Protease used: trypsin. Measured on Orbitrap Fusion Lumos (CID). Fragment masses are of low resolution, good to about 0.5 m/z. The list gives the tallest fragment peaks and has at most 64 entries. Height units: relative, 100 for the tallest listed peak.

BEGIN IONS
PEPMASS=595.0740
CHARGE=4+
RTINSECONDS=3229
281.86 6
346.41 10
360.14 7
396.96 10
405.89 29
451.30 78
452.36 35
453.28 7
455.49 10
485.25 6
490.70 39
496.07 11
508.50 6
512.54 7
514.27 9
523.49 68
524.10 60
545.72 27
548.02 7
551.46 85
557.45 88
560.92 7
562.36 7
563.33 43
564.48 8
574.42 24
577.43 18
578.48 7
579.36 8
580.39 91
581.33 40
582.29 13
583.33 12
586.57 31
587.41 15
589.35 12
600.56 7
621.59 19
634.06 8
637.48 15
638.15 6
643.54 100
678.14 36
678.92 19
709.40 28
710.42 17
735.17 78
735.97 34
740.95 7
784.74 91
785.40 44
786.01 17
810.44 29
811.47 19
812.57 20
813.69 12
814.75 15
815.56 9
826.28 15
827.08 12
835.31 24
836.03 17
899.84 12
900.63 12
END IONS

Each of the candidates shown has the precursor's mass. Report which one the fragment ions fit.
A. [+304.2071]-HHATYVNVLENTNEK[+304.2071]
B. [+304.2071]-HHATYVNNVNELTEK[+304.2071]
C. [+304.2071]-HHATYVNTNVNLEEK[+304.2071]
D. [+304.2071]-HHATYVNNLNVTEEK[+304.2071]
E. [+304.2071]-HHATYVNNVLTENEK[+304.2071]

The answer is D, [+304.2071]-HHATYVNNLNVTEEK[+304.2071]. b and y ions matched in the spectrum: 10 for A, 8 for B, 9 for C, 20 for D and 9 for E.

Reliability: high, 99%
Fragment matches:
m/z 405.89: y4++
m/z 451.30: y1
m/z 455.49: y5++
m/z 512.54: y6++
m/z 523.49: b11+++
m/z 551.46: a2
m/z 562.36: y2-H2O
m/z 579.36: b2
m/z 580.39: y2
m/z 581.33: y2 M+1
m/z 621.59: b8++
m/z 678.14: b9++
m/z 709.40: y3
m/z 710.42: y3 M+1
m/z 735.17: b10++
m/z 784.74: b11++
m/z 810.44: y4
m/z 811.47: y4 M+1
m/z 835.31: b12++
m/z 899.84: b13++ or y13++